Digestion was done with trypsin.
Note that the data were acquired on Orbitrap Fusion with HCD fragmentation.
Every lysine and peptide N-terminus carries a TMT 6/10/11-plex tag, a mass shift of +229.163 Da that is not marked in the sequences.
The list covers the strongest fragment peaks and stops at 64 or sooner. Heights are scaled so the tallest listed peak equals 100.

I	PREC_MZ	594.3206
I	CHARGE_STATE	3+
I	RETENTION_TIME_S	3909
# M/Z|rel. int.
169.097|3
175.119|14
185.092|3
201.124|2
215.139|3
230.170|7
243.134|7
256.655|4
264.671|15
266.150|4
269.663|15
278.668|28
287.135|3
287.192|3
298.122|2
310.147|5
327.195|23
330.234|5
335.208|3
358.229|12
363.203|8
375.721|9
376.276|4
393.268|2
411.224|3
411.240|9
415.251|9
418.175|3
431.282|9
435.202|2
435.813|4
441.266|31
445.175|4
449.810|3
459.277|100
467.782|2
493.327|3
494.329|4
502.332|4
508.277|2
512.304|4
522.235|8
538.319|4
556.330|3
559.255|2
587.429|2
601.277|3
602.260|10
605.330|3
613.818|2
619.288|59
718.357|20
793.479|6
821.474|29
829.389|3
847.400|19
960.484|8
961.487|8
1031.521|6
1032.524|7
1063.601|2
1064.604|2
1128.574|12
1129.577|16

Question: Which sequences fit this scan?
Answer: {"GATPPPAIEVPSMER": "near certain"}

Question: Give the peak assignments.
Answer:
459.277	b(3)
619.288	y(5)
441.266	b(3)-H2O
821.474	b(7)
718.357	y(6)
847.400	y(7)
1129.577	y(10) iso1
175.119	y(1)
1128.574	y(10)
358.229	b(2)
602.260	y(5)-NH3
431.282	a(3)
961.487	y(8) iso1
960.484	y(8)
522.235	y(4)
363.203	int. PPPA
230.170	intact tag
243.134	int. IE
1032.524	y(9) iso1
1031.521	y(9)
793.479	a(7)
310.147	y(5)++
330.234	a(2)
266.150	int. PPA
445.175	int. PSME
538.319	b(4)-H2O
185.092	int. PS
411.224	int. PAIE
829.389	y(7)-H2O
601.277	y(5)-H2O
169.097	int. PA
215.139	int. IE-CO
605.330	int. PPPAIE
287.135	y(2)-NH3
556.330	b(4)
418.175	y(3)-NH3
287.192	b(1)
1064.604	b(9) iso1
435.202	y(3)
508.277	int. PPAIE
1063.601	b(9)